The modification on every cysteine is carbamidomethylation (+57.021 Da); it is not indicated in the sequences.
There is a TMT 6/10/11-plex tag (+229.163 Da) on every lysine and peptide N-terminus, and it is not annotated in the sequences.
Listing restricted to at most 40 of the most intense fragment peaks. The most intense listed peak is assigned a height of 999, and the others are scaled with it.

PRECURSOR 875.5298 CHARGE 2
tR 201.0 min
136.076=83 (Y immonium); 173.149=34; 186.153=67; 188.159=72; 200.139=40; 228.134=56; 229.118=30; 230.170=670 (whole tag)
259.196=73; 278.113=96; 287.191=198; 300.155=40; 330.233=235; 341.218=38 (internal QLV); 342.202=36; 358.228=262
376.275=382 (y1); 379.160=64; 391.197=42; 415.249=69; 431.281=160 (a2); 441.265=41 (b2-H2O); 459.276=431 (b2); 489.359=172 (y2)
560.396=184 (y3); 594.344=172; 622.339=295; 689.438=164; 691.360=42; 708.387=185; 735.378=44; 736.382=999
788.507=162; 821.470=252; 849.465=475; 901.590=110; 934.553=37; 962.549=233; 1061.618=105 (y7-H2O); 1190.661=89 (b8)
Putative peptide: TQLVLYENALK (confidence 0.75) / TQLVLYNEALK (confidence 0.15) / another sequence or form (confidence 0.10)
The peaks leave doubt about the order of one residue pair.
Measured neutral mass: 1749.045 Da

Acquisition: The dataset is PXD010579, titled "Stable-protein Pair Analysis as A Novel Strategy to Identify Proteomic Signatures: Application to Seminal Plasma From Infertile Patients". Derived from Homo sapiens. Cell-free seminal plasma; reduction with TCEP, alkylation with IAA, acetone precipitation, trypsin digestion; TMT 10-plex labelling, C18 clean-up; nano-LC C18 320 min gradient on LTQ-Orbitrap Velos, positive mode, top-50 HCD MS2. Recorded for this sample: material: seminal plasma. The digesting enzyme was trypsin. Setup: LTQ Orbitrap Velos, HCD.